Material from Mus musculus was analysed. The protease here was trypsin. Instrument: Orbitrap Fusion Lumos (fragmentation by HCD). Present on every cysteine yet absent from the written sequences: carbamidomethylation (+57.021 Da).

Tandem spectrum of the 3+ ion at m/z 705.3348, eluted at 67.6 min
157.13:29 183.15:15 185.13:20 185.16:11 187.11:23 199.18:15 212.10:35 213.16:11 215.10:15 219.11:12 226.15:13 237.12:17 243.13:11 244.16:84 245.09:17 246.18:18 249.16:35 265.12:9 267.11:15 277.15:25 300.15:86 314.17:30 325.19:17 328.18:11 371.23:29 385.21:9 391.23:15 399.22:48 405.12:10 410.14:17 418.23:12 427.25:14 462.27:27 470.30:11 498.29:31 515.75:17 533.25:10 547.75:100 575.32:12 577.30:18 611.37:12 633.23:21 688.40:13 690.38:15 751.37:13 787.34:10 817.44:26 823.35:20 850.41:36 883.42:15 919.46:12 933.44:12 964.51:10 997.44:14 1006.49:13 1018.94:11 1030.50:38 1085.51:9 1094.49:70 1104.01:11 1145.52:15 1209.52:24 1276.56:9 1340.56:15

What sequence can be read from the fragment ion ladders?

Given a precursor m/z of 705.3348 and a charge of 3+, the neutral mass equals 2112.983 Da.

y series, read from the C-terminus, beginning at water plus a proton (19.018):
y2 244.16: +225.14 = a gap that could be K + P
y3 391.23: +147.07 = F
y4 462.27: +71.04 = A
y5 577.30: +115.03 = D
y6 690.38: +113.08 = L/I
y7 850.41: +160.03 = C(+57.02)
y8 997.44: +147.03 = M(+15.99)
y9 1094.49: +97.05 = P
y10 1209.52: +115.03 = D
y11 1340.56: +131.04 = M
Between the last y ion and the whole peptide (MH+): 773.43 = an unassigned stretch

Series: b; read from: N-terminus; start: a proton (1.007):
b2 185.13: +184.12 = a gap that could be A + L/I
b3 300.15: +115.02 = D
b4 399.22: +99.07 = V
b5 498.29: +99.07 = V
b6 611.37: +113.08 = L/I

Between the cleavages of b 611.37 and y 1340.56, by the precursor mass: 163.07 = Y

So far the sequence reads <gap 184.12>DVVLYMDPM(ox)CLDAF<gap 225.14>, with masses in place of the unread parts. L stands for leucine or isoleucine, which have the same mass.

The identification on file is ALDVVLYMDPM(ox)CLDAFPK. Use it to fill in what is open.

184.12: AL, 184.121 by calculation
225.14: PK, 225.148 by calculation
Peptide mass: 2112.993 Da (calculated).

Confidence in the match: 98%
What each peak is: 244.16 -> y(2), 391.23 -> y(3), 462.27 -> y(4), 577.30 -> y(5), 690.38 -> y(6), 850.41 -> y(7), 997.44 -> y(8), 1094.49 -> y(9), 547.75 -> y(9)^2, 1209.52 -> y(10), 1340.56 -> y(11), 185.13 -> b(2), 300.15 -> b(3), 399.22 -> b(4), 498.29 -> b(5), 611.37 -> b(6), 226.15 -> y(2)-18, 933.44 -> y(8)-64, 1030.50 -> y(9)-64, 515.75 -> y(9)-64^2, 1145.52 -> y(10)-64, 1276.56 -> y(11)-64, 157.13 -> a(2), 371.23 -> a(4), 470.30 -> a(5), 185.16 -> internal VL-28, 187.11 -> internal DV-28, 213.16 -> internal VL, 215.10 -> internal DV, 219.11 -> internal AF, 245.09 -> internal PM(ox), 249.16 -> internal LY-28, 277.15 -> internal LY, 314.17 -> internal DVV, 328.18 -> internal LDV, 405.12 -> internal PM(ox)C, 410.14 -> internal YMD, 427.25 -> internal LDVV, 633.23 -> internal PM(ox)CLD